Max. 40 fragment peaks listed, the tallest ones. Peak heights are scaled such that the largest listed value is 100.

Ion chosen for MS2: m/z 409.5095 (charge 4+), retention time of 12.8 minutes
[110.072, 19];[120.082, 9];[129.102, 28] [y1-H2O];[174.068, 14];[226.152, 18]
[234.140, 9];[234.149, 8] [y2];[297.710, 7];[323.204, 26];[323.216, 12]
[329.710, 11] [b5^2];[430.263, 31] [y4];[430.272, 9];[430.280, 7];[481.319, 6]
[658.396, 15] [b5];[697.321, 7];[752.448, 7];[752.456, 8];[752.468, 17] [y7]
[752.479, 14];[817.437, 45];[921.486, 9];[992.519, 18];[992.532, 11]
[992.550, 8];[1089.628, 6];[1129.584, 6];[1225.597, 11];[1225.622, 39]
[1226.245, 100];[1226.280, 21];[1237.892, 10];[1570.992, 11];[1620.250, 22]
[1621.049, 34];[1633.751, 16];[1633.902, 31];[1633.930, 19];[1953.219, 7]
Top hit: LRM(+15.99)KLPKPPKPVSK (prob. 0.90)
Intensity explained: 15% | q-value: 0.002

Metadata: The biological material was derived from Homo sapiens. Experimental condition: run type: fraction series; strain: IHW09043; material: HLA-homozygous B lymphoblastoid cells; medium: RPMI with 15% fetal bovine serum and sodium pyruvate; extract: HLA-DQ-bound peptides (SPVL3 antibody affinity eluate); fraction: RP-HPLC fraction 18. No digest: the peptides were measured without adding a protease. The data come from TripleTOF 5600.